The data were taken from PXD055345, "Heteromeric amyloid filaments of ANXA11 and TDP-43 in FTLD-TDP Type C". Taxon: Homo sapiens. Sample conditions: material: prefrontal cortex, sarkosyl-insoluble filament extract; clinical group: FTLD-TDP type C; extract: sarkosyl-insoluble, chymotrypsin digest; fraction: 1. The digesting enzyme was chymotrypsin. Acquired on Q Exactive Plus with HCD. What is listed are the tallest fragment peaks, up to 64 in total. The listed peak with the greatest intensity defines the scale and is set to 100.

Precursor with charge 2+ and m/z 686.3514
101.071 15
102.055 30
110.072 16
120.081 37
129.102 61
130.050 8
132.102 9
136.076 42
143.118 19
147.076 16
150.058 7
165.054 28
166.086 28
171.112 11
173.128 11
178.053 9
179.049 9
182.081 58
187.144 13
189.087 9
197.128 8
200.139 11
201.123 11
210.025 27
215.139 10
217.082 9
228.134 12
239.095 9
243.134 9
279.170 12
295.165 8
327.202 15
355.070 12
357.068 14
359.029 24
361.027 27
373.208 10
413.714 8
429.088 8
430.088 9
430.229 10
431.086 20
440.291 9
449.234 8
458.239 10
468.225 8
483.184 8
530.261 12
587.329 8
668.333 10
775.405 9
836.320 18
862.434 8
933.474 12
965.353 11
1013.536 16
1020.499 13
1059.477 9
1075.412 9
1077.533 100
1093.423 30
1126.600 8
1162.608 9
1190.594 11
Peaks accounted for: 136.076 (imm. Y); 182.081 (y1); 295.165 (y2); 440.291 (b4); 458.239 (b9-H2O²⁺); 530.261 (b11-H2O²⁺); 587.329 (b5); 775.405 (b7); 862.434 (b8); 933.474 (b9); 1020.499 (b10); 1077.533 (b11); 1162.608 (a12); 1190.594 (b12)
Potential peptides:
1. GRIIM[+15.9949]TSSASGIY: 99%
Mass error: +1.3 ppm
Bonds covered: 8 of 12
Protein: Peroxisomal multifunctional enzyme type 2 (HSD17B4, P51659)
Position in protein: 144-156
Taxon: Homo sapiens
Order not fixed by the main ion series: G1-I4, T6-S7